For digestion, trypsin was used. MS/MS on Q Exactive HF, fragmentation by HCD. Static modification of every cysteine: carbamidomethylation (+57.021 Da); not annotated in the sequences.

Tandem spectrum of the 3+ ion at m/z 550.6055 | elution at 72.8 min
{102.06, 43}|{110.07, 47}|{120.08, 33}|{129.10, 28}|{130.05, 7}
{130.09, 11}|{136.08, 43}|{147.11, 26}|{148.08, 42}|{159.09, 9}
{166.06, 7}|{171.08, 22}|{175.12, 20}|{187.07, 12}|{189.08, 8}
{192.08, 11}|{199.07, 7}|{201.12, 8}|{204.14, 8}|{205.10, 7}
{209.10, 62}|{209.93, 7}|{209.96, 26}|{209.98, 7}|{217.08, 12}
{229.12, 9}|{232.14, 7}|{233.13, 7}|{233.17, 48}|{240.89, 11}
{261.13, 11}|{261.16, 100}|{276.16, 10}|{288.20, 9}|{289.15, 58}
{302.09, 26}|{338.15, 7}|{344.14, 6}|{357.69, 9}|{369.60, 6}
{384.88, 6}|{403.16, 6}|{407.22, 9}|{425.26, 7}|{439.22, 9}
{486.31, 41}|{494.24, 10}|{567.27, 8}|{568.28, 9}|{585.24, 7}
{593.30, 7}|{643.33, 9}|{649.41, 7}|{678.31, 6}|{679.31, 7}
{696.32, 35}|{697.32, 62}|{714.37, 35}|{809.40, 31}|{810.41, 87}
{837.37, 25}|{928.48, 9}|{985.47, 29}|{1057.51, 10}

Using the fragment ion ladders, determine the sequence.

Converting the precursor at m/z 550.6055 (3+) to neutral mass gives 1648.795 Da.

The y series goes from the C-terminus, and its starting value is water plus a proton (19.018):
y1 175.12: +156.10 = R
y2 288.20: +113.08 = L/I
y3 425.26: +137.06 = H
y? 643.33: +218.07 = a gap that fits A + M(+15.99), or M + S (order open)
y? 714.37: +71.04 = A
y? 928.48: +214.11 = a gap that fits D + V (order open)
y? 1057.51: +129.03 = E
Subtract the last y ion from the whole peptide (MH+): 592.29 = an open gap

b-ion series, N-terminus onward, starting at 1.007 (a proton):
b2 209.10: +208.09 = a gap that fits A + H (order open)
b3 338.15: +129.05 = E
b? 494.24: +156.09 = a gap that fits R, or G + V (order open)
b? 593.30: +99.06 = V
b? 837.37: +244.07 = a gap that fits D + E, or M(+15.99) + P (order open)

The complement of y 928.48 lies 115.04 from b 837.37: D
The complement of y 714.37 lies 99.07 from b 837.37: V

That gives [gap 208.09]E[gap 156.09]VEDVA[gap 218.07]HLR; these steps do not settle the rest. L = Leu or Ile.

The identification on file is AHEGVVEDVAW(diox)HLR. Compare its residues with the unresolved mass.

AH weighs 208.096, for the gap of 208.09.
GV weighs 156.090, for the gap of 156.09.
W(diox) weighs 218.069, for the gap of 218.07.
Calculated mass 1648.796 Da; observed 1648.795 Da.

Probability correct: 0.90
Fragment assignments: 102.06 immonium E | 110.07 immonium H | 159.09 immonium W | 175.12 y1+ | 189.08 b4-H2O++ | 209.10 b2+ | 288.20 y2+ | 338.15 b3+ | 344.14 internal VED | 357.69 y5++ | 407.22 y6++ | 425.26 y3+ | 494.24 b5+ | 593.30 b6+ | 643.33 y4+ | 714.37 y5+ | 837.37 b8+ | 928.48 y7+ | 1057.51 y8+